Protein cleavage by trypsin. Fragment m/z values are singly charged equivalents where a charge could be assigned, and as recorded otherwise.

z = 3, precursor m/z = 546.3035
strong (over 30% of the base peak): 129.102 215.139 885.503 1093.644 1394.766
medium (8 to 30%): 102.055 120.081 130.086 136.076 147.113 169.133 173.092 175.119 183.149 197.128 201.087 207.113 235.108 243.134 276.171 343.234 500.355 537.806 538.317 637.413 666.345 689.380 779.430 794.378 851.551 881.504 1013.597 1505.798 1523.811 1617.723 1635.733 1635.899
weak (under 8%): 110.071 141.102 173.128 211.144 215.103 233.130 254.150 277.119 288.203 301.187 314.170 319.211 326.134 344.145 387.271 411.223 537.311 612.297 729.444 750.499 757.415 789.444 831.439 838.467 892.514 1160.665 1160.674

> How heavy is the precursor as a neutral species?
1635.889 Da = 3 × (m/z − 1.00728).

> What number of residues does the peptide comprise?
The peptide has 15 residues.

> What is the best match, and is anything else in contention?
LESFFKPVSTSAPVK
P(correct): 0.99

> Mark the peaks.
- y1, 147.113
- y3, 343.234
- y7, 689.380
- y9, 885.503
- y10, 1013.597
- y11, 1160.665
- y13, 1394.766
- y14, 1523.811
- b2, 243.134
- y1-H2O, 129.102
- y1-NH3, 130.086
- y14-H2O, 1505.798
- b7-H2O, 831.439
- a2, 215.139
- imm E, 102.055
- imm F, 120.081